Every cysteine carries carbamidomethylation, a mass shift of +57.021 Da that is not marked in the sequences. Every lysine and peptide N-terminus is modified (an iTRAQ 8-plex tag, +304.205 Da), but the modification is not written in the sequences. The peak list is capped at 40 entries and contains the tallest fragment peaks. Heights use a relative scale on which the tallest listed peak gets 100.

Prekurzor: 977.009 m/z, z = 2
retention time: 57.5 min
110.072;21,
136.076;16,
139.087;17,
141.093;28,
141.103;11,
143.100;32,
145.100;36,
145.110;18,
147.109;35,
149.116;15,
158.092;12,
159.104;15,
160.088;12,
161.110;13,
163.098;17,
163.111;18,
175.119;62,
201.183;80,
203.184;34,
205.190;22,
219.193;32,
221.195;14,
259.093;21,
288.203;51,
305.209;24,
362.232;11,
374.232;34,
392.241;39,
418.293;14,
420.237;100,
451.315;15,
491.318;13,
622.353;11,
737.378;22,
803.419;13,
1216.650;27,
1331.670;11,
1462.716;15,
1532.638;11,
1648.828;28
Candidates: {"SVMDATQIAGLNCLR": 0.99}
Calculated mass: 1952.0126 Da
Bond coverage: 7 of 14
From protein: Heat shock 70 kDa protein 4 (HSPA4, P34932)
Protein positions: 155-169
Neutral mass: 1952.003 Da
Order not fixed by the main ion series: A5-I8, A9-C13
Labelled peaks:
m/z 158.09: y1-NH3
m/z 175.12: y1
m/z 288.20: y2
m/z 392.24: b1
m/z 491.32: b2
m/z 622.35: b3
m/z 737.38: b4
m/z 803.42: y7
m/z 1216.65: y11
m/z 1331.67: y12
m/z 1462.72: y13

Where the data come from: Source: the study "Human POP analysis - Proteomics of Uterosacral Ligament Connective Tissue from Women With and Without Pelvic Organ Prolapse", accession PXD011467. Species: Homo sapiens. Sample conditions: material: uterosacral ligament connective tissue. Proteolysis: trypsin. Instrument for these spectra: Q Exactive.